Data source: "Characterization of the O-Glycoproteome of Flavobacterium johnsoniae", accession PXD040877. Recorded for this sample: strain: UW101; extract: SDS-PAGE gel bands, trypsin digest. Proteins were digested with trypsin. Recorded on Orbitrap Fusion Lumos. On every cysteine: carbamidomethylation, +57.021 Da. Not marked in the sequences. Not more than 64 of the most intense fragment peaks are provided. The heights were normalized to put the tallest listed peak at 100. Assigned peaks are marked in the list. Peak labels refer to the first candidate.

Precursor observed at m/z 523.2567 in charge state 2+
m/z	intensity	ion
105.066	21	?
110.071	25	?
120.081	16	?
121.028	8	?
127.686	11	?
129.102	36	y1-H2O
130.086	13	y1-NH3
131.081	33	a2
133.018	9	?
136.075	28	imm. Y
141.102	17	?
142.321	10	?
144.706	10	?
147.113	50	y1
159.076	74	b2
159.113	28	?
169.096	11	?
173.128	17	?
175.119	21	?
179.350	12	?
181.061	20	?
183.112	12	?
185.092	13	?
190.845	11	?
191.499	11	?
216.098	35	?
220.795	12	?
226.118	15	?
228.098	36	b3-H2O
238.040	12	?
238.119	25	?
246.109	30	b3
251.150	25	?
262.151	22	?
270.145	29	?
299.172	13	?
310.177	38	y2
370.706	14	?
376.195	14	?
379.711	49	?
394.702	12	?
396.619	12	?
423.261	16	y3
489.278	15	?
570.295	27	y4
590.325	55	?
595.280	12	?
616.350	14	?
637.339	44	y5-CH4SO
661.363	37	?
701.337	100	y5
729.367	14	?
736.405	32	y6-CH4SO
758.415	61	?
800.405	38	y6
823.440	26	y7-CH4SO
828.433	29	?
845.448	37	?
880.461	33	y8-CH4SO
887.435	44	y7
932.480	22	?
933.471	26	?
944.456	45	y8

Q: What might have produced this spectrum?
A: TGSVMM(ox)LYK [fairly high, 95%]
Likely co-fragmented peptide: LSSPATLNSR/2 at m/z 523.29, with y1 175.119, y2 262.151, y3 376.195, y4 489.278, y5 590.325, y6 661.363, y7 758.415, y8 845.448, y9 932.480